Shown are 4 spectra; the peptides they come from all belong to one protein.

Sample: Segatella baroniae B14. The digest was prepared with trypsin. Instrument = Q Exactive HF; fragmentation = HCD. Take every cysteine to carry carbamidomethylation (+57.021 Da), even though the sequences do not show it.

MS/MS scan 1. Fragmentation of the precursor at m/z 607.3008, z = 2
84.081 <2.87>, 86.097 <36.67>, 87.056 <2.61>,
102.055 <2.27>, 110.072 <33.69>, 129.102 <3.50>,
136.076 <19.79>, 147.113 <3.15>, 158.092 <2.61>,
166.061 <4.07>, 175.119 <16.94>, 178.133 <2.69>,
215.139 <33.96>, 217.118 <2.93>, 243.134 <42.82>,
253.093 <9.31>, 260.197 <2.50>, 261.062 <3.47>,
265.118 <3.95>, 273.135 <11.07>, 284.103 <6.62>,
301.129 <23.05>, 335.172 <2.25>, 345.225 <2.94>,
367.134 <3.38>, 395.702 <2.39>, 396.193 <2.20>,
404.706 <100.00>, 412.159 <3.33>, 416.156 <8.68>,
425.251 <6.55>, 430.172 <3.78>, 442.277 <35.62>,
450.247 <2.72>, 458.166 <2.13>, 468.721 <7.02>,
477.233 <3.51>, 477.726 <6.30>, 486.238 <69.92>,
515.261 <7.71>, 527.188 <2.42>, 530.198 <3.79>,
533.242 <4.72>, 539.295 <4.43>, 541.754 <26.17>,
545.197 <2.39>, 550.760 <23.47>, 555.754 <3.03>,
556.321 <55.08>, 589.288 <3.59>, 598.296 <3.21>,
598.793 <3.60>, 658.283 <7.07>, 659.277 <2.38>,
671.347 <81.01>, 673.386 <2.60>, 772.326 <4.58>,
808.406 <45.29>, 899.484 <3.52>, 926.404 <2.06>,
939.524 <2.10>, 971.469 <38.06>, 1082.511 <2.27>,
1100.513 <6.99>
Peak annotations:
y(1) +R: 175.12
y(3) +GL: 345.23
y(4) +P: 442.28
y(5) +N: 556.32
y(6) +D: 671.35
y(7) +H: 808.41
y(7)²⁺: 404.71
y(8) +Y: 971.47
y(8)²⁺: 486.24
y(9) +E: 1100.51
y(9)²⁺: 550.76
b(2) +IE: 243.13
b(5) +YHD: 658.28
b(6) +N: 772.33
b(8) +PG: 926.40
y(1)-NH3: 158.09
y(4)-NH3: 425.25
y(5)-NH3: 539.30
y(7)-H2O²⁺: 395.70
y(7)-NH3²⁺: 396.19
y(8)-H2O²⁺: 477.23
y(8)-NH3²⁺: 477.73
y(9)-H2O: 1082.51
y(9)-H2O²⁺: 541.75
a(2): 215.14
parent-H2O²⁺: 598.30
parent-NH3²⁺: 598.79
internal HD: 253.09
internal YH-CO: 273.14
internal YH: 301.13
internal HDN: 367.13
internal EYH-H2O: 412.16
internal YHD: 416.16
internal EYH: 430.17
internal YHDN: 530.20
internal EYHD: 545.20
imm(L/I): 86.10
imm(N): 87.06
imm(E): 102.06
imm(H): 110.07
imm(Y): 136.08
Plausible peptides:
1. IEYHDNPGLR: 99%

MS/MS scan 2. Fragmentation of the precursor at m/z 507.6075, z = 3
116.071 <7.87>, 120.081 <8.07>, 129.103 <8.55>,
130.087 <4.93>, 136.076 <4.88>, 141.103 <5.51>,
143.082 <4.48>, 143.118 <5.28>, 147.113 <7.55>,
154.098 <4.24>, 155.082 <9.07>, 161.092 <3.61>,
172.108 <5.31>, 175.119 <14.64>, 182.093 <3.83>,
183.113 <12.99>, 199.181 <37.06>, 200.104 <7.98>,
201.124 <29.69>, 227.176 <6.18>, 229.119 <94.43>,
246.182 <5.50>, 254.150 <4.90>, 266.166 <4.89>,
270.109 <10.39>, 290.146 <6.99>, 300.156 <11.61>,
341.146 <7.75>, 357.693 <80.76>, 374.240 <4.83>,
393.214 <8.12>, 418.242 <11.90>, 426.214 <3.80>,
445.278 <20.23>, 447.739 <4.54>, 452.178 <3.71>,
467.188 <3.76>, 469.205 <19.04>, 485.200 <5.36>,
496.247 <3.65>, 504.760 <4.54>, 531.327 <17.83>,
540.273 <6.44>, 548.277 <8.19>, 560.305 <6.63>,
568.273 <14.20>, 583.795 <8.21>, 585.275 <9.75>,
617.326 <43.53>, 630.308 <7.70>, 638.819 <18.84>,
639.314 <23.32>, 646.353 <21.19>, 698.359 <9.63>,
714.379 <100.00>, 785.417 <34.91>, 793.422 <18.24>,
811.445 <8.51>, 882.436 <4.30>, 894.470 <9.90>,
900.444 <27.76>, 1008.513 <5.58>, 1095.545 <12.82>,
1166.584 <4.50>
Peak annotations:
y(1) +R: 175.12
y(2) +D: 290.15
y(3) +K: 418.24
y(4) +I: 531.33
y(4)²⁺: 266.17
y(5) +D: 646.35
y(6) +F: 793.42
y(7) +T: 894.47
y(7)²⁺: 447.74
y(8) +N: 1008.51
y(8)²⁺: 504.76
y(9) +S: 1095.55
y(9)²⁺: 548.28
y(10) +A: 1166.58
y(10)²⁺: 583.80
b(2) +LI: 227.18
y(8)-NH3²⁺: 496.25
y(11)-H2O²⁺: 638.82
y(11)-NH3²⁺: 639.31
a(2): 199.18
imm(F): 120.08
Plausible peptides:
1. LIQASNTFDIKDR: 99%

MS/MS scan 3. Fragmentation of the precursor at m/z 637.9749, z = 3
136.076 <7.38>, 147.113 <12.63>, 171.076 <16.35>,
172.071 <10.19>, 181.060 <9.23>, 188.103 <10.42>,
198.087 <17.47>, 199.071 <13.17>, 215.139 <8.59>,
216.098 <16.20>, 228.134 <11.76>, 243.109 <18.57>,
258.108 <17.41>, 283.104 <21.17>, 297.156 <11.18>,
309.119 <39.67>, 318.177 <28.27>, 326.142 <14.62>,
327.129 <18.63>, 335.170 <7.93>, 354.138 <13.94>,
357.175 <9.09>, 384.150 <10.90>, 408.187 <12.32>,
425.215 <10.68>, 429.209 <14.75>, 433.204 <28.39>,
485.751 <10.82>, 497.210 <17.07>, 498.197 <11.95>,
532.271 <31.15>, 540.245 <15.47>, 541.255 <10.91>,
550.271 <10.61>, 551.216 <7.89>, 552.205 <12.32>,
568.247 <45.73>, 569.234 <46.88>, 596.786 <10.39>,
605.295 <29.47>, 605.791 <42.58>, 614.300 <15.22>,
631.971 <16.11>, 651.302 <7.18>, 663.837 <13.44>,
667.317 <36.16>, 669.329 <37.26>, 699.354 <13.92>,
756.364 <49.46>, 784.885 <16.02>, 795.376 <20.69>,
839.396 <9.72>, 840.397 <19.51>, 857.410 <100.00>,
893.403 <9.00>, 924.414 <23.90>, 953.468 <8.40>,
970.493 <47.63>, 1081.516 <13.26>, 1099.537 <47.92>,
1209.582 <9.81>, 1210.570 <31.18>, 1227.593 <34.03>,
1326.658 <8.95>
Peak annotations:
y(1) +K: 147.11
y(3) +GN: 318.18
y(4) +D: 433.20
y(5) +V: 532.27
y(6) +H: 669.33
y(6)²⁺: 335.17
y(7) +S: 756.36
y(8) +T: 857.41
y(8)²⁺: 429.21
y(9) +I: 970.49
y(9)²⁺: 485.75
y(10) +E: 1099.54
y(10)²⁺: 550.27
y(11) +Q: 1227.59
y(11)²⁺: 614.30
y(12) +V: 1326.66
y(12)²⁺: 663.84
y(13)²⁺ +A: 699.35
y(15)²⁺ +GN: 784.89
b(2) +QS: 216.10
y(8)-H2O: 839.40
y(9)-NH3: 953.47
y(10)-H2O: 1081.52
y(11)-H2O: 1209.58
y(11)-NH3: 1210.57
y(11)-H2O²⁺: 605.30
y(11)-NH3²⁺: 605.79
b(2)-H2O: 198.09
b(2)-NH3: 199.07
b(3)-H2O: 326.14
b(3)-NH3: 327.13
b(4)-NH3: 384.15
b(5)-H2O: 497.21
b(5)-NH3: 498.20
b(6)-H2O: 568.25
b(6)-NH3: 569.23
b(7)-H2O: 667.32
b(8)-H2O: 795.38
b(9)-H2O: 924.41
a(2): 188.10
parent-H2O³⁺: 631.97
internal GN: 172.07
internal IT: 215.14
internal VQ: 228.13
internal GNA: 243.11
internal QE: 258.11
internal VQE: 357.18
internal TSHV: 425.22
Plausible peptides:
1. QSQGNAVQEITSHVDGNK: 99%

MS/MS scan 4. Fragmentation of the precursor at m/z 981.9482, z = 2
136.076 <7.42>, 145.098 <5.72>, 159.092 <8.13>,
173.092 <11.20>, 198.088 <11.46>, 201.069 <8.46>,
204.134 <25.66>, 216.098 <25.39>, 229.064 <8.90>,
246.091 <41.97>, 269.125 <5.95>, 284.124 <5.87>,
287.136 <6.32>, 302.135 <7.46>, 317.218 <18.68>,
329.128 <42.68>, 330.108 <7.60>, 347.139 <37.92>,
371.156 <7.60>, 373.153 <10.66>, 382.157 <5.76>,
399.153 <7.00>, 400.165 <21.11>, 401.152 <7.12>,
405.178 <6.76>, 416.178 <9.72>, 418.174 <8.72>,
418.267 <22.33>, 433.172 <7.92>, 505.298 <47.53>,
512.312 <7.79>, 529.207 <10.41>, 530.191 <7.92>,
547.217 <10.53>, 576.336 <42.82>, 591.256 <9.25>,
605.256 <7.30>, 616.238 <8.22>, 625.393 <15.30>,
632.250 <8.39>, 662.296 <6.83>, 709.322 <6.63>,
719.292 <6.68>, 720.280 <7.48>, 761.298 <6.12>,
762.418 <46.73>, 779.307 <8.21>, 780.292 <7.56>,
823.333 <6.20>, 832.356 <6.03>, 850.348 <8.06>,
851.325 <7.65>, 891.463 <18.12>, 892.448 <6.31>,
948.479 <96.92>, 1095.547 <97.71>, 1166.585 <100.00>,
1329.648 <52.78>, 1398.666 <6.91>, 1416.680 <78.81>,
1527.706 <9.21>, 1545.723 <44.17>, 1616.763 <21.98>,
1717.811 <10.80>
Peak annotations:
y(2) +GK: 204.13
y(3) +L: 317.22
y(4) +T: 418.27
y(5) +S: 505.30
y(6) +A: 576.34
y(7) +W: 762.42
y(8) +E: 891.46
y(9) +G: 948.48
y(10) +F: 1095.55
y(11) +A: 1166.59
y(12) +Y: 1329.65
y(13) +S: 1416.68
y(14) +E: 1545.72
y(15) +A: 1616.76
y(16) +T: 1717.81
b(2) +MN: 246.09
b(3) +T: 347.14
b(4) +A: 418.17
b(5) +E: 547.22
y(13)-H2O: 1398.67
y(14)-H2O: 1527.71
b(2)-NH3: 229.06
b(3)-H2O: 329.13
b(3)-NH3: 330.11
b(4)-H2O: 400.17
b(4)-NH3: 401.15
b(5)-H2O: 529.21
b(5)-NH3: 530.19
b(6)-H2O: 616.24
b(7)-H2O: 779.31
b(7)-NH3: 780.29
b(8)-H2O: 850.35
b(8)-NH3: 851.33
internal TA-CO: 145.10
internal TA: 173.09
internal NT-H2O: 198.09
internal NT: 216.10
internal NTA-H2O: 269.13
internal TAE-H2O: 284.12
internal NTA: 287.14
internal TAE: 302.14
internal GEW: 373.15
internal AFGE: 405.18
internal NTAE: 416.18
imm(Y): 136.08
imm(W): 159.09
Plausible peptides:
1. MNTAESYAFGEWASTLGK: 99%

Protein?
Uncharacterized protein (PBR_0808, D8E0I3).

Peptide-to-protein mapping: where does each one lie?
IEYHDNPGLR (193-202), LIQASNTFDIKDR (333-345), QSQGNAVQEITSHVDGNK (388-405), MNTAESYAFGEWASTLGK (448-465).

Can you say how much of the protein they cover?
59/764 residues (8%).